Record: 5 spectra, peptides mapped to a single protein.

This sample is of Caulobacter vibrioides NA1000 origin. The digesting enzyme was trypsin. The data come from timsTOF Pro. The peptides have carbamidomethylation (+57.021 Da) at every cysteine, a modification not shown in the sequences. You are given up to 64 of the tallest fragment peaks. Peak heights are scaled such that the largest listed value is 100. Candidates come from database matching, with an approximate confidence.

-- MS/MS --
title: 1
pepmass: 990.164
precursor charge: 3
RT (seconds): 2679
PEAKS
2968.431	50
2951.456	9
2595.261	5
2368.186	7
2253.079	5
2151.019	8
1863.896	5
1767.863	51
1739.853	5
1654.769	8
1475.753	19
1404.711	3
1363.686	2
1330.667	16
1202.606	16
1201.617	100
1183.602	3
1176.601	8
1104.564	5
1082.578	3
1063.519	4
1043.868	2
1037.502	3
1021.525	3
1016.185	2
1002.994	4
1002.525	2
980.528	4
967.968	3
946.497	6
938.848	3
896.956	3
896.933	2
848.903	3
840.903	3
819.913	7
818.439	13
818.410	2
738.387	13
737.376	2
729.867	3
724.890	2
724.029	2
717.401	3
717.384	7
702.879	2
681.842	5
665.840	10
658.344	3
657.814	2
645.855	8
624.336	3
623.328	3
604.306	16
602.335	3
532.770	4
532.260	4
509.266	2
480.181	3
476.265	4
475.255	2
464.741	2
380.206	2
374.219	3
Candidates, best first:
  LAHGPFPDLDLIDAYEPSAQTLETQAR (99%)
Fragment annotation: y3 at 374.219, y4 at 475.255, y5 at 604.306, y6 at 717.384, y7 at 818.439, y8 at 946.497, y9++ at 509.266, y10 at 1104.564, y11 at 1201.617, y12 at 1330.667, y12++ at 665.840, y16++ at 896.933, b5 at 476.265, b6 at 623.328, b10 at 1063.519, b10++ at 532.260, b11 at 1176.601, b13 at 1404.711, b14 at 1475.753, b14++ at 738.387, b15++ at 819.913, b16 at 1767.863, b20 at 2151.019, b24 at 2595.261, y8-H2O++ at 464.741, y11-H2O at 1183.602, b19-H2O++ at 1002.994, a16 at 1739.853

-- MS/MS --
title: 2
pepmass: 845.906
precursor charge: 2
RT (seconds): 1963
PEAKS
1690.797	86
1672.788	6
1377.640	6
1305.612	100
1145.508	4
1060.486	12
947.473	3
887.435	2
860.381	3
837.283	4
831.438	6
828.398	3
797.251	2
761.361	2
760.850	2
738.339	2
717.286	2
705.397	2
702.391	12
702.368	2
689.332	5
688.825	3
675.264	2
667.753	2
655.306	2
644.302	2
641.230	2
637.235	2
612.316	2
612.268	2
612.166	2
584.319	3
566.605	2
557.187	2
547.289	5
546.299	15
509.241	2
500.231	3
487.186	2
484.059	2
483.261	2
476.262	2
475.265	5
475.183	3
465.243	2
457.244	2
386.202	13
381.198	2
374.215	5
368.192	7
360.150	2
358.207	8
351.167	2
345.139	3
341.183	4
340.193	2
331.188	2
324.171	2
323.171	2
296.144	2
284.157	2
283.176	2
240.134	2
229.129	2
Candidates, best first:
  GLGSAPFDDEGVATQAR (99%)
Fragment annotation: y3 at 374.215, y4 at 475.265, y5 at 546.299, y7 at 702.391, y8 at 831.438, y12 at 1305.612, y13++ at 688.825, y15++ at 760.850, b5 at 386.202, b6 at 483.261, b9 at 860.381, b12 at 1145.508, y2-NH3 at 229.129, y4-H2O at 457.244, y12-H2O++ at 644.302, b5-H2O at 368.192, b6-H2O at 465.243, b7-H2O at 612.316, a5 at 358.207, precursor at 1690.797, int(PFDD) at 475.183, y13++ M+1 at 689.332

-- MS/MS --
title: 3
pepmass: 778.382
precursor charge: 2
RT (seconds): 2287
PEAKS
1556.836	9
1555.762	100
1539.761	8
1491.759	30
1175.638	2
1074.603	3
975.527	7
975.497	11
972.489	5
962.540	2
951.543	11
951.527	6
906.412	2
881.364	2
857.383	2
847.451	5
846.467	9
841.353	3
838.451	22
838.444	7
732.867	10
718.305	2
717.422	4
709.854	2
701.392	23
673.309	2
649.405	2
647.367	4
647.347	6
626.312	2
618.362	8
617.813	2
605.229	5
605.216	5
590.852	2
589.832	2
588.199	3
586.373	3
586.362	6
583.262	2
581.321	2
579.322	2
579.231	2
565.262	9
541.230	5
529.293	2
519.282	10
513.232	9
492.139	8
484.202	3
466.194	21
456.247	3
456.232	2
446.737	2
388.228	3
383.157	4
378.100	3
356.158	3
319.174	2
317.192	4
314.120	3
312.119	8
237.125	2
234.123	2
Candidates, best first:
  M[Oxidation]DDNLLHDVVAAAR (99%)
Fragment annotation: y3 at 317.192, y4 at 388.228, y6 at 586.362, y7 at 701.392, y8 at 838.451, y9 at 951.543, y11++ at 589.832, y12++ at 647.347, b3 at 378.100, b4 at 492.139, b5 at 605.229, b6 at 718.305, y11-NH3++ at 581.321, b5-NH3 at 588.199, int(DNLL) at 456.247

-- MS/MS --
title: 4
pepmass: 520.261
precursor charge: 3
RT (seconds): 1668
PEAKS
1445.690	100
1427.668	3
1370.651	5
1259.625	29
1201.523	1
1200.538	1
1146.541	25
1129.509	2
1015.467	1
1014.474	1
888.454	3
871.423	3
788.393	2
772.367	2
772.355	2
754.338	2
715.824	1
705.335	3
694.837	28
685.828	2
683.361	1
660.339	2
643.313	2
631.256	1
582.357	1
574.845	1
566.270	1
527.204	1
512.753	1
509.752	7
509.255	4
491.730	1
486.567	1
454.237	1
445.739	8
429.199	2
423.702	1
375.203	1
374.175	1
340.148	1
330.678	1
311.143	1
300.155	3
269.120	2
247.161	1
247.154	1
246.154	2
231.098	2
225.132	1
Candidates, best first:
  LGELEEVEREEAR (99%)
Fragment annotation: y2 at 246.154, y3 at 375.203, y5 at 660.339, y5++ at 330.678, y7 at 888.454, y8++ at 509.255, y9 at 1146.541, y10 at 1259.625, y11++ at 694.837, y12 at 1445.690, b3 at 300.155, y5-NH3 at 643.313, y6-NH3 at 772.355, y7-NH3 at 871.423, y9-NH3 at 1129.509, y11-H2O at 1370.651, y11-H2O++ at 685.828, y12-H2O at 1427.668, int(GELE) at 429.199

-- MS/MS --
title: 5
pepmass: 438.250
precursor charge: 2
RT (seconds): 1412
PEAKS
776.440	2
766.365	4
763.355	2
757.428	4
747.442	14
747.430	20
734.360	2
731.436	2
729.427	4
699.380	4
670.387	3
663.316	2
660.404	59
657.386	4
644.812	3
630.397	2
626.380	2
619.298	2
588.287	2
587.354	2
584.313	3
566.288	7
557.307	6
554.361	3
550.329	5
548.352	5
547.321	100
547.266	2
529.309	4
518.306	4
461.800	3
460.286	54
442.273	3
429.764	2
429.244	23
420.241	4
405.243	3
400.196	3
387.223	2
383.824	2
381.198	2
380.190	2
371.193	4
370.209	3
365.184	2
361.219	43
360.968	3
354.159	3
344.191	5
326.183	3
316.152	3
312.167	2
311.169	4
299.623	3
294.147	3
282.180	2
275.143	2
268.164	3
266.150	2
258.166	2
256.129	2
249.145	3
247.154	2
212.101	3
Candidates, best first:
  QSLSVSVR (99%)
Fragment annotation: y3 at 361.219, y4 at 460.286, y5 at 547.321, y6 at 660.404, y7 at 747.442, y3-NH3 at 344.191, y4-H2O at 442.273, y5-H2O at 529.309, y7-H2O at 729.427, b3-H2O at 311.169, precursor-H2O++ at 429.244, int(SLSV) at 387.223

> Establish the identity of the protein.
Zn-dependent protease family protein (CCNA_00311, A0A0H3C495).

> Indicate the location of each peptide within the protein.
MDDNLLHDVVAAAR (1-14), QSLSVSVR (29-36), LGELEEVEREEAR (37-49), LAHGPFPDLDLIDAYEPSAQTLETQAR (102-128), GLGSAPFDDEGVATQAR (285-301).

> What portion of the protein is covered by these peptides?
Covered residues: 79/443 (18%).